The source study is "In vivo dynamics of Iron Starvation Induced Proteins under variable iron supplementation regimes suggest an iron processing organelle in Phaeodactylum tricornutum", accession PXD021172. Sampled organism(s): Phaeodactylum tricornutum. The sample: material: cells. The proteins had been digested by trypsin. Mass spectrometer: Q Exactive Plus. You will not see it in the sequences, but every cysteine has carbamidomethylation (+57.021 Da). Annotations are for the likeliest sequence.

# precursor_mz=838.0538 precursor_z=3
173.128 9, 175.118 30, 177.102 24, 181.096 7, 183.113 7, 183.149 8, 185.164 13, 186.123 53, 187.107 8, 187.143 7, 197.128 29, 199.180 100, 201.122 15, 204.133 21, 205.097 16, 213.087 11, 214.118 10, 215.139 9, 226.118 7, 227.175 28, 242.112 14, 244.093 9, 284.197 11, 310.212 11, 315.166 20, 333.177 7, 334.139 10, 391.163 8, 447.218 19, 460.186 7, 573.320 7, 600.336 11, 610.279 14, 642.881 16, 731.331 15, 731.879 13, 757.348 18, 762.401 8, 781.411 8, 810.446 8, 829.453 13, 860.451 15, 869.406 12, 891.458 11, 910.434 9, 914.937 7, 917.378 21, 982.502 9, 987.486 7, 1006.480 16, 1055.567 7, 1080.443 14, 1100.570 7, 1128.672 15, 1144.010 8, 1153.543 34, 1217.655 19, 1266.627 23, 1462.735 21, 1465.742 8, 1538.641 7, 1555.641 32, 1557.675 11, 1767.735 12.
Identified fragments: 204.133 -> y2 +GK, 333.177 -> y3 +E, 447.218 -> y4 +N, 610.279 -> y5 +Y, 757.348 -> y6 +F, 917.378 -> y7 +C, 1080.443 -> y8 +Y, 1555.641 -> y13, 1767.735 -> y15 +PD, 227.175 -> b2 +LI, 284.197 -> b3 +G, 186.123 -> y2-H2O, 187.107 -> y2-NH3, 315.166 -> y3-H2O, 199.180 -> a2, 334.139 -> internal GFE, 391.163 -> internal GFEG
Leading candidate: LIGFEGKPDPGTGYYCFYNEGK (prob. 99%)
Calculated monoisotopic mass: 2511.1417 Da; Precursor mass error: -0.8 ppm; Protein: Uncharacterized protein (PTTT1_LOCUS22937, A0A8J9SLY0); Protein's organism: Phaeodactylum tricornutum; Precursor neutral mass: 2511.140 Da; Residues the ladder does not order: F4-K7, P8-D9, P10-Y14, G21-K22